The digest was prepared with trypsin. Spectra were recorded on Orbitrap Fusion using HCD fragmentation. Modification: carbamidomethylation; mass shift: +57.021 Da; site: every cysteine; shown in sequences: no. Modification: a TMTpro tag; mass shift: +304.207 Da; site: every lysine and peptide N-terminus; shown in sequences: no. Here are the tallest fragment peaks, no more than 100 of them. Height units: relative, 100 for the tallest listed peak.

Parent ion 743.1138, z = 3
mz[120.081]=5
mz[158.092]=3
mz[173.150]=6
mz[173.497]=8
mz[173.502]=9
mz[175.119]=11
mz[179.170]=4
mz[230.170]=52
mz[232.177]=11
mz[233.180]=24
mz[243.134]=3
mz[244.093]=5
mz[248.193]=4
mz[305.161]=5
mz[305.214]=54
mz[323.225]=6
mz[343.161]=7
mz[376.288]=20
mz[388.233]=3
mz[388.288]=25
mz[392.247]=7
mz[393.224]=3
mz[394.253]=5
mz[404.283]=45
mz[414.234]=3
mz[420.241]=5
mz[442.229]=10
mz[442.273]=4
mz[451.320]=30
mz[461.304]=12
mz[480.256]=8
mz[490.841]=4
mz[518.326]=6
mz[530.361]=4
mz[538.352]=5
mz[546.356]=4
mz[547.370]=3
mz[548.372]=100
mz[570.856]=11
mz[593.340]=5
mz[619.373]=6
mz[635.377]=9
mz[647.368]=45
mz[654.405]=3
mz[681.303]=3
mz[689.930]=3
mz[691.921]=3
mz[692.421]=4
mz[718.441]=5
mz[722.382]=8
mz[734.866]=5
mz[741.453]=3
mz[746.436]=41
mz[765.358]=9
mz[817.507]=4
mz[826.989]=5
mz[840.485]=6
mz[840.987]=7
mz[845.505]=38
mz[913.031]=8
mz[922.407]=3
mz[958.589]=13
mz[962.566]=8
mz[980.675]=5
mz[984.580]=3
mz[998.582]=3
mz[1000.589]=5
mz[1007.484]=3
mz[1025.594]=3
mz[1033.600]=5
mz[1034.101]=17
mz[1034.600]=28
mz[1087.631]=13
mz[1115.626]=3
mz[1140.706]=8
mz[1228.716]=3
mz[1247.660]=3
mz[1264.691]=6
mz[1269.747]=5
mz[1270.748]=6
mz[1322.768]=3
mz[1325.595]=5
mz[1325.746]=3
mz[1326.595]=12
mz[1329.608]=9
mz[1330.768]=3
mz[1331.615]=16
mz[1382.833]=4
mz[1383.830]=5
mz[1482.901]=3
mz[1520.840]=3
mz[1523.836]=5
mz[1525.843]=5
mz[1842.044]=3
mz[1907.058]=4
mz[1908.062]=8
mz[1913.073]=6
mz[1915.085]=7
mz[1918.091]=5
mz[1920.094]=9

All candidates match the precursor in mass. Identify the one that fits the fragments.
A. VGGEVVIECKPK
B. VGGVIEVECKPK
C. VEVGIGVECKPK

Answer A: VGGEVVIECKPK. Match counts for b and y ions: 21 for A, 15 for B and 13 for C.

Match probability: 99%
What each peak is: 243.134 [int. IE], 244.093 [int. GGE], 305.214 [intact tag], 343.161 [int. GGEV], 376.288 [a1], 404.283 [b1], 451.320 [y1], 461.304 [b2], 490.841 [y3(2+)], 518.326 [b3], 530.361 [y2-H2O], 548.372 [y2], 570.856 [y4(2+)], 593.340 [int. CK], 619.373 [a4], 635.377 [y5(2+)], 647.368 [b4], 691.921 [y6(2+)], 692.421 [y6(2+) isotope], 718.441 [a5], 722.382 [int. ECK], 741.453 [y7(2+)], 746.436 [b5], 817.507 [a6], 840.485 [b10(2+)], 840.987 [b10(2+) isotope], 845.505 [b6], 958.589 [b7], 980.675 [y3], 1087.631 [b8], 1140.706 [y4], 1247.660 [b9], 1269.747 [y5], 1270.748 [y5 isotope], 1382.833 [y6], 1383.830 [y6 isotope]